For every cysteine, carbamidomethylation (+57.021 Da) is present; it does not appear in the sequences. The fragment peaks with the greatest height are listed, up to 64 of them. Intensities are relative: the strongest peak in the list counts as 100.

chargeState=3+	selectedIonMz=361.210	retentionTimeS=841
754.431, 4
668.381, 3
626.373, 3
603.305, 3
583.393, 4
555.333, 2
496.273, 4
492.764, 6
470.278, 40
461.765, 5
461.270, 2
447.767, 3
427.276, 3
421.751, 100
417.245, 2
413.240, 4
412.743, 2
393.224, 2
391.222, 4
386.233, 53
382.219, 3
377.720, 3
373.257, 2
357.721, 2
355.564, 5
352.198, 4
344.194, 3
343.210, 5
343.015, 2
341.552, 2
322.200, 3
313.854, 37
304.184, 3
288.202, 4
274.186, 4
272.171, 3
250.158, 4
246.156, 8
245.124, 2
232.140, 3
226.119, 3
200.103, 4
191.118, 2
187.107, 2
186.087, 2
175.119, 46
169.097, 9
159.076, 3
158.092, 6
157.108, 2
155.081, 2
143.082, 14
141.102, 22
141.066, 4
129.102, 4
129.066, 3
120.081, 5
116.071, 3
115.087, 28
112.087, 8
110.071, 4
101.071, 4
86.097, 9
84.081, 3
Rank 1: AAPAGAAQLRR
Estimated confidence: 90%
Mods: none; Monoisotopic mass: 1080.6152 Da; Intensity explained: 77%; From protein: Formyl-CoA transferase (FRAAL3522, Q0RJZ5); Location: 65-75; Protein's organism: Frankia alni; Precursor neutral mass: 1080.608 Da
Peak assignments: y_1 175.119 | y_5(2+) 322.200 | y_6(2+) 357.721 | y_7(2+) 386.233 | y_8(2+) 421.751 | y_9(2+) 470.278 | y_9(3+) 313.854 | b_2 143.082 | y_1-H2O 157.108 | y_1-NH3 158.092 | y_3-NH3 427.276 | y_4-NH3 555.333 | y_5-NH3 626.373 | y_7-NH3 754.431 | y_7-NH3(2+) 377.720 | y_8-NH3(2+) 413.240 | y_9-NH3(2+) 461.765 | a_2 115.087 | internal AG 129.066 | internal AP-CO 141.102 | internal AP 169.097 | internal AQ 200.103 | internal PAG 226.119 | Imm-L/I 86.097 | Imm-Q 101.071 | Imm-R-NH3 112.087

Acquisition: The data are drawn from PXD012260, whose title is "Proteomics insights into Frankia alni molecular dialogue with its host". Taxon: Frankia alni ACN14a. Sample conditions: strain: ACN14a. Proteolytic enzyme: trypsin. The peptides were measured on Q Exactive.